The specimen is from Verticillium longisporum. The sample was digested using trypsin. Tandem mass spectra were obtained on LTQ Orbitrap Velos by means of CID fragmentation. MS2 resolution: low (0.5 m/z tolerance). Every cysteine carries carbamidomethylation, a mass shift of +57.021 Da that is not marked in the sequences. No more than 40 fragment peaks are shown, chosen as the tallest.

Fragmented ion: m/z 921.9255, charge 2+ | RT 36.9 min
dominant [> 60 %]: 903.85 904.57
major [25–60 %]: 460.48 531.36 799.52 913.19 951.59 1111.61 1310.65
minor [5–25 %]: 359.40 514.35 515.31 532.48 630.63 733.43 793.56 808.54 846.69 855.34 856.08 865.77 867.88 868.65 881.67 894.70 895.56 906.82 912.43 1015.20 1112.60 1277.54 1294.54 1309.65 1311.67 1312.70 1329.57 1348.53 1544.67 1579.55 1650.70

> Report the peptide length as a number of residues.
The peptide has 16 residues.

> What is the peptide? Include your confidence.
LNGNDW[Dioxidation]CGTYVATIAR
Match confidence: highly likely

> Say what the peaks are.
ion	m/z
y3	359.40
y4	460.48
y5	531.36
y6	630.63
y7	793.56
y8	894.70
y9	951.59
y10	1111.61
y11	1329.57
y14^2	808.54
y15^2	865.77
b5	514.35
y14-H2O^2	799.52
b11-H2O	1294.54
b14-H2O	1579.55
b15-H2O	1650.70
precursor-H2O^2	913.19
b5 M+1	515.31
y5 M+1	532.48
y10 M+1	1112.60